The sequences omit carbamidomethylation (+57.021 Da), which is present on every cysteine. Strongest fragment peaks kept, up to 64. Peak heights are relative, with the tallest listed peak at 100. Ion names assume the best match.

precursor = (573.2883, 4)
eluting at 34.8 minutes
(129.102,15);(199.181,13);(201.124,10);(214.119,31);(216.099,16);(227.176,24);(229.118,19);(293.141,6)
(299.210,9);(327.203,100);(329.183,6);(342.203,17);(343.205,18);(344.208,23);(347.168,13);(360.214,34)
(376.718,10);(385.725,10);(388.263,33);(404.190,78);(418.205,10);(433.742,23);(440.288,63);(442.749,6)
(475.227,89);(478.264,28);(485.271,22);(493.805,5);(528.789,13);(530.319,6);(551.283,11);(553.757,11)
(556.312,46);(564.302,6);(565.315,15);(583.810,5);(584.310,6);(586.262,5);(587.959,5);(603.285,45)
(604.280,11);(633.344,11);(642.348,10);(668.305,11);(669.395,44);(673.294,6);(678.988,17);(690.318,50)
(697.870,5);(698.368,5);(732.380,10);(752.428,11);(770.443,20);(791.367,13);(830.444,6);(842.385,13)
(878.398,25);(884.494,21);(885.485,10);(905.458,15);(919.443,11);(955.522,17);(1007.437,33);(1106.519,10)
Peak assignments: 201.12 (int VE-CO) | 216.10 (int TN) | 229.12 (int VE) | 293.14 (y6-H2O(2+)) | 329.18 (b3) | 347.17 (y3) | 376.72 (b8-H2O(2+)) | 385.73 (b8(2+)) | 404.19 (y4) | 433.74 (b9-H2O(2+)) | 442.75 (b9(2+)) | 475.23 (y5) | 478.26 (b10(2+)) | 485.27 (b5) | 528.79 (b11(2+)) | 553.76 (y11(2+)) | 556.31 (b6) | 583.81 (b13-H2O(2+)) | 584.31 (b13-NH3(2+)) | 586.26 (y6-NH3) | 603.29 (y6) | 633.34 (b14-H2O(2+)) | 642.35 (b14(2+)) | 668.31 (y14(2+)) | 669.40 (b7) | 673.29 (y7-NH3) | 690.32 (y7) | 697.87 (b15-H2O(2+)) | 698.37 (b15-NH3(2+)) | 752.43 (b8-H2O) | 770.44 (b8) | 791.37 (y8) | 878.40 (y9) | 884.49 (b9) | 955.52 (b10) | 1007.44 (y10) | 1106.52 (y11)
Assignment: KAEGVALTNATGAVESTSQAGDRG
Estimated confidence: 99%
Modified residues: none
Chemical formula: C92H156N30O38
Calculated mass: 2289.1197 Da
Intensity explained: 59%
Species: Homo sapiens
Order not shown by the fragments: K1-E3, G4-V5, G12-A13, D22-G24

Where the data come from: Sample organism: Homo sapiens. Fragmentation mode: HCD.